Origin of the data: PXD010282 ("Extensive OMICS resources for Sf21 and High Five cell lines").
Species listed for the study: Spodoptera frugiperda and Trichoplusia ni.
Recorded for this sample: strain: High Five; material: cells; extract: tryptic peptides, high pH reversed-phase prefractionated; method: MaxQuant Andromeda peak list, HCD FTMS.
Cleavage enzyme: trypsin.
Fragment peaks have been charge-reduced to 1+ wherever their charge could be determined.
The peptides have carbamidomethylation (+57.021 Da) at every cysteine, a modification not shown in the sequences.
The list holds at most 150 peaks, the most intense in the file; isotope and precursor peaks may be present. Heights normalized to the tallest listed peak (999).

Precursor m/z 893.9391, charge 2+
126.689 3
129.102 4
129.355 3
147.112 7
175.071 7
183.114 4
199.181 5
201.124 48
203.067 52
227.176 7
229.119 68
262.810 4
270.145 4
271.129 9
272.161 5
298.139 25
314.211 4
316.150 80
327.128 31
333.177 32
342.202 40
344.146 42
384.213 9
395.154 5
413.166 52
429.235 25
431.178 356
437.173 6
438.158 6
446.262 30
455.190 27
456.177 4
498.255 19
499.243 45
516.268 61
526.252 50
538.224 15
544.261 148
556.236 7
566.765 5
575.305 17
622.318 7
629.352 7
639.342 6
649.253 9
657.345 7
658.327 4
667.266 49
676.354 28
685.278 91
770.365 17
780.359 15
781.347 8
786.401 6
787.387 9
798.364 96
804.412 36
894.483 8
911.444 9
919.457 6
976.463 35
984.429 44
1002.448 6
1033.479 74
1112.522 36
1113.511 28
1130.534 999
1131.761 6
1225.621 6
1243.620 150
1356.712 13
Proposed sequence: SDLDILPGGDQTEIGEK (confidence 0.99)
Modified residues: none
Explained intensity: 84%
Bond coverage: 13 of 16
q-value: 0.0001
Observed mass: 1785.864 Da
Identified fragments:
- 129.102: y1-H2O
- 147.112: y1
- 175.071: a2
- 199.181: internal-IL-CO
- 201.124: internal-DL-CO
- 203.067: b2
- 227.176: internal-IL
- 229.119: internal-DL
- 298.139: b3-H2O
- 316.150: b3
- 327.128: internal-PGGD
- 333.177: y3
- 342.202: internal-LDI
- 344.146: internal-DLD
- 413.166: b4-H2O
- 429.235: y4-NH3
- 431.178: b4
- 446.262: y4
- 455.190: internal-PGGDQ
- 516.268: a5
- 526.252: b5-H2O
- 544.261: b5
- 556.236: internal-PGGDQT
- 575.305: y5
- 622.318: y12++
- 629.352: a6
- 639.342: b6-H2O
- 657.345: b6
- 676.354: y6
- 786.401: y7-H2O
- 787.387: y7-NH3
- 804.412: y7
- 976.463: y9
- 1033.479: y10
- 1112.522: y11-H2O
- 1113.511: y11-NH3
- 1130.534: y11
- 1243.620: y12
- 1356.712: y13